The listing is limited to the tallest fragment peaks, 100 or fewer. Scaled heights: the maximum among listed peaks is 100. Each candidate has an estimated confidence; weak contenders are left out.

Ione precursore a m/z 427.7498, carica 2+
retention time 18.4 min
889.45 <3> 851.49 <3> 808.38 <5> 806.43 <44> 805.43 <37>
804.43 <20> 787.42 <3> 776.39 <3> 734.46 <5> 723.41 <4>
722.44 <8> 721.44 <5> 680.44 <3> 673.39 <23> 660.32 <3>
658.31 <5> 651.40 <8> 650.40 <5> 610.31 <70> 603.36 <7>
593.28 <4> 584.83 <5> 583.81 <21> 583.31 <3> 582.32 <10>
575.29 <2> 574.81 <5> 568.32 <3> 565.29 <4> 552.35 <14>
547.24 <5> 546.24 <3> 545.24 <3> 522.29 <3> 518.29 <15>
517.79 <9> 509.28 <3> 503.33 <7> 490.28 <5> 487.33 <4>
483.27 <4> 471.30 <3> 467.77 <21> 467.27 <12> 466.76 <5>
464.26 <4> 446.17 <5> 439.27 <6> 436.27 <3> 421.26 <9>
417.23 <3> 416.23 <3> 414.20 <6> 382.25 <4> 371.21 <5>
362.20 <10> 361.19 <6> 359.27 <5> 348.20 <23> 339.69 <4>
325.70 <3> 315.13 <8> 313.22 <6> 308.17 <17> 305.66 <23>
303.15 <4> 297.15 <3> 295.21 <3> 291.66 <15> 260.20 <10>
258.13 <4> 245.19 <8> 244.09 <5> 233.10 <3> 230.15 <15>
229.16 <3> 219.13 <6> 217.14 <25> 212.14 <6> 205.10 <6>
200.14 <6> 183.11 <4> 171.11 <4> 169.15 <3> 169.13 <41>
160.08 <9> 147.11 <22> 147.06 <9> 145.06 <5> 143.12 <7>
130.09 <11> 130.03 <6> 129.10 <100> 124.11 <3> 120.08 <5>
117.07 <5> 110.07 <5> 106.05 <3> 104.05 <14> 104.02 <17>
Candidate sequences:
#1 C[Propionamide]KLGHIL: 0.90
Modified residues: propionamide on C1
Formula: C38H67N11O9S
Theoretical neutral mass: 853.4844 Da
Error: +0.8 ppm
Intensity explained: 18%
Cleavages seen: 6 of 6
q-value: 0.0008
Species: Akkermansia muciniphila
Residues the ladder does not order: none
Assignments: 110.07 [H immonium], 147.06 [a1], 245.19 [y2], 297.15 [b5-NH3^2+], 303.15 [b2], 305.66 [b5^2+], 362.20 [b6^2+], 382.25 [y3], 416.23 [b3], 421.26 [y4-H2O], 439.27 [y4], 552.35 [y5], 582.32 [a5], 610.31 [b5], 680.44 [y6]

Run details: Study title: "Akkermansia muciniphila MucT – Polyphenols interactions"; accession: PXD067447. The sample was taken from Akkermansia muciniphila ATCC BAA-835. Experimental condition: strain: MucT (ATCC BAA-835); material: cells; medium: basal medium; treatment: vehicle control; time: 21 h. Digestion was done with trypsin. The measurements used Orbitrap Exploris 480 as the mass spectrometer and HCD for fragmentation.